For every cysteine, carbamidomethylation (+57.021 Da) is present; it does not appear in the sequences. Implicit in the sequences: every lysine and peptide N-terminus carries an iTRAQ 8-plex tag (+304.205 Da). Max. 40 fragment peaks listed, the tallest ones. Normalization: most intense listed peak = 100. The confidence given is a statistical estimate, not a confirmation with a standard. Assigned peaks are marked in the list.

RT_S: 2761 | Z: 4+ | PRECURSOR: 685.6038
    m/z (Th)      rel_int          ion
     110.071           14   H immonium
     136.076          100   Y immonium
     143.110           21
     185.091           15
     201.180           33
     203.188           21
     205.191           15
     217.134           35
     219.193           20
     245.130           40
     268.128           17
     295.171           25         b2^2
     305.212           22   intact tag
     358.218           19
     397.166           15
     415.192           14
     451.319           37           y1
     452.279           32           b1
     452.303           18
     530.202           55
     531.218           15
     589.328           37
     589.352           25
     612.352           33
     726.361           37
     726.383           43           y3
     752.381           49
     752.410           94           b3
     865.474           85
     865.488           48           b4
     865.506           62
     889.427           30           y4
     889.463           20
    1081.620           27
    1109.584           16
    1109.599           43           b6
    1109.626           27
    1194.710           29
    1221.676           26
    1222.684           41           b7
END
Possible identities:
  FHYLPFLPSTEDVYDCK (99%)
Share of listed intensity explained: 39%
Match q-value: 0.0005

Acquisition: Sample from Felis catus. The sample: time: 7 days post-infection. Enzymatic digestion was performed using trypsin. Run on TripleTOF 5600.